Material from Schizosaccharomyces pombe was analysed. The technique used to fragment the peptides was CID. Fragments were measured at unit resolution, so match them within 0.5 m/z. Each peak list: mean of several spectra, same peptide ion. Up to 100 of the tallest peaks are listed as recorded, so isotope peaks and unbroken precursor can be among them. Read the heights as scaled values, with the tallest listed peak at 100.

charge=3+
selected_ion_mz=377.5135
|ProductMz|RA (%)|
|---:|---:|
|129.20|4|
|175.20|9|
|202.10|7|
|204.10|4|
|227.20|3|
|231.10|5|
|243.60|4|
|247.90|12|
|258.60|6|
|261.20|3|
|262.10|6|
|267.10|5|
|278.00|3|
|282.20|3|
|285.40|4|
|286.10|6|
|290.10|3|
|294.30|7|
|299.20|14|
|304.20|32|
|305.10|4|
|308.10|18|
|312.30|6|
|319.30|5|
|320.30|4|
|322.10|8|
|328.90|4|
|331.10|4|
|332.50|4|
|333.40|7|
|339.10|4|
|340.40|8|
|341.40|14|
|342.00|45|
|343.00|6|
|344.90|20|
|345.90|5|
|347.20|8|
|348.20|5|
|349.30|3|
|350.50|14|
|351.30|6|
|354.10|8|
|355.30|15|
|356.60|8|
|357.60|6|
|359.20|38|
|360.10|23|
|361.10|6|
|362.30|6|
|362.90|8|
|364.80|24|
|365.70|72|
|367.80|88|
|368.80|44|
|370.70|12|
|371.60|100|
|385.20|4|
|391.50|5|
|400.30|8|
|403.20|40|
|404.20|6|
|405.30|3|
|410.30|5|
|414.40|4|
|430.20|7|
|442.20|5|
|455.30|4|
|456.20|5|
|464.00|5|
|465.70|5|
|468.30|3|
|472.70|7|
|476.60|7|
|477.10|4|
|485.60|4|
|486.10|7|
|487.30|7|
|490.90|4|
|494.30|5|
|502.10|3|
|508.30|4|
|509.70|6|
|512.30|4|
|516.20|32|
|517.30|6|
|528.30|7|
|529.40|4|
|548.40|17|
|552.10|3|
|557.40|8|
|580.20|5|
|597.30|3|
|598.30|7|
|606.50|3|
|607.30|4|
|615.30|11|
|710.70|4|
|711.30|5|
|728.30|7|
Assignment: C(+57.02)SHTELVER (high, 99%)
Matched intensity: 28%; Bonds covered: 5 of 8; Species: Schizosaccharomyces pombe; Order not shown by the fragments: C1-S2, H3-E5
Interpreted peaks: y1 (175.20) | b2 (247.90) | b5-H2O 2+ (299.20) | y2 (304.20) | b5 2+ (308.10) | b6 2+ or y6-H2O 2+ (364.80) | precursor-H2O 3+ (371.60) | y3 (403.20) | y3 M+1 (404.20) | y4 (516.20) | y4 M+1 (517.30) | b5 (615.30)